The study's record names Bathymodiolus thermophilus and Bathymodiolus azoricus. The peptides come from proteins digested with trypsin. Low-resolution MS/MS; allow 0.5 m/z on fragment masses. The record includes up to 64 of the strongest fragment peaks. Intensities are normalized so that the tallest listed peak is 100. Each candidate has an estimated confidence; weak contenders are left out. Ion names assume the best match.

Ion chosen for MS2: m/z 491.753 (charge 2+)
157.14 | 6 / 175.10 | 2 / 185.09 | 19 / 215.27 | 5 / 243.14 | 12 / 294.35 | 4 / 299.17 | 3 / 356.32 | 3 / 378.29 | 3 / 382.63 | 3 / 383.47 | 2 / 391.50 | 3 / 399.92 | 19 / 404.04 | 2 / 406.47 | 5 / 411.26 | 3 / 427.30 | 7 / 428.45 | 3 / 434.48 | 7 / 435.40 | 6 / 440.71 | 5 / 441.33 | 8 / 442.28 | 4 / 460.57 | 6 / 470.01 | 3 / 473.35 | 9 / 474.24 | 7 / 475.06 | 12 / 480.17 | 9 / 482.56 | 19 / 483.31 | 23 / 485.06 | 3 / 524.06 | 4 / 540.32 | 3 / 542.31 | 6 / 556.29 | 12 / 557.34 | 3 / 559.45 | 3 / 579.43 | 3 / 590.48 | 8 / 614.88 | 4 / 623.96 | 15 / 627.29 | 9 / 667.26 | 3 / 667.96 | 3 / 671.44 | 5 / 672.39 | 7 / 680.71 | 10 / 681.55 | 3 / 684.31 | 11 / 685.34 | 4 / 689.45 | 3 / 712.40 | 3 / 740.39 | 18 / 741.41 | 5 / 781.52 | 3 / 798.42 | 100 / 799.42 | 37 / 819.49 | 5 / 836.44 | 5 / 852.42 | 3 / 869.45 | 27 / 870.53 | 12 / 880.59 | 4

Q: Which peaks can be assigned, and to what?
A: 157.14 = a2; 185.09 = b2; 294.35 = y2; 299.17 = b3; 399.92 = y6++; 427.30 = b4; 441.33 = y3; 482.56 = precursor-H2O++; 542.31 = b5; 556.29 = y4; 557.34 = y4 M+1; 671.44 = b6-H2O; 672.39 = b6-NH3; 684.31 = y5; 685.34 = y5 M+1; 689.45 = b6; 798.42 = y6; 799.42 = y6 M+1; 819.49 = b7-NH3; 836.44 = b7; 852.42 = y7-NH3; 869.45 = y7; 870.53 = y7 M+1

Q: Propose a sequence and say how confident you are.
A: IANQDFFK
Confidence: 0.99

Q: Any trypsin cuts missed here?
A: Zero.